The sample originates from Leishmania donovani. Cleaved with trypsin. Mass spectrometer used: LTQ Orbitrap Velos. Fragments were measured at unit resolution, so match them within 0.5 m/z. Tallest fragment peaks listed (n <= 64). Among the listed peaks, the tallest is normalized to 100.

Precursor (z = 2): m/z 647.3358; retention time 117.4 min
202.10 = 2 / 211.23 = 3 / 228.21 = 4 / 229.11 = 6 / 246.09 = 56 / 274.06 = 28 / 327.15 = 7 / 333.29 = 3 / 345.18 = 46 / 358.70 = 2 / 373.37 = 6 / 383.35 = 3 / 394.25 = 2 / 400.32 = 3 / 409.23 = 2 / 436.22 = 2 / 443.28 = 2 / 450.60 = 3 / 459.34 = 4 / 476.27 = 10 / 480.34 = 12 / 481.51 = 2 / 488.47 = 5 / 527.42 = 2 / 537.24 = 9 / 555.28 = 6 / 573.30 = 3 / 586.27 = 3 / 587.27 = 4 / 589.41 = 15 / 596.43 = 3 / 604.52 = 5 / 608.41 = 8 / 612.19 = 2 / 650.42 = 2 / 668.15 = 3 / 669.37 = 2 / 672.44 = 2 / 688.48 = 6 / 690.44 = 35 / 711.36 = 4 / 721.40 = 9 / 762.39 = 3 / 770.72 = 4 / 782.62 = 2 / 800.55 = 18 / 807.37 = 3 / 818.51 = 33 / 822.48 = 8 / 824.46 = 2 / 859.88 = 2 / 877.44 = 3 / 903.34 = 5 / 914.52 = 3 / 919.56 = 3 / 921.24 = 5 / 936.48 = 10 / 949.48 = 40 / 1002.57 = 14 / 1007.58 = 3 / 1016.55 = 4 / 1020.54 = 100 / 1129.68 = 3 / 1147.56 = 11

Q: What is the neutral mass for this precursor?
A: Take the m/z, subtract 1.00728, multiply what remains by 2, and you get 1292.657 Da.

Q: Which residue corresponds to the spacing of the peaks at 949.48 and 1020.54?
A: Measured gap 71.06 versus residue mass 71.04: a match to alanine (A).

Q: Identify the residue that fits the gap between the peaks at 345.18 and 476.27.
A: The distance between the peaks is 131.09, which fits the residue mass of methionine (M), 131.04.

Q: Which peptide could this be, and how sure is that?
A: C[Carbamidomethyl]IAMQTTDLLK (99%)

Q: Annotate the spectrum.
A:
- 246.09: a2
- 274.06: b2
- 327.15: b3-H2O
- 345.18: b3
- 373.37: y3
- 476.27: b4
- 488.47: y4
- 586.27: b5-H2O
- 587.27: b5-NH3
- 589.41: y5
- 672.44: y6-H2O
- 690.44: y6
- 800.55: y7-H2O
- 818.51: y7
- 903.34: b8-H2O
- 949.48: y8
- 1002.57: y9-H2O
- 1016.55: b9-H2O
- 1020.54: y9
- 1129.68: b10-H2O
- 1147.56: b10

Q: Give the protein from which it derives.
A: ATP synthase subunit beta (LDBPK_251210, A0A3Q8IFA8), residues 90 to 100 (shared; other genes: 1).

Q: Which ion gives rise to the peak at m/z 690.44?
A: The peak at m/z 690.44 is y6: the last 6 residues (TTDLLK), charge 1+.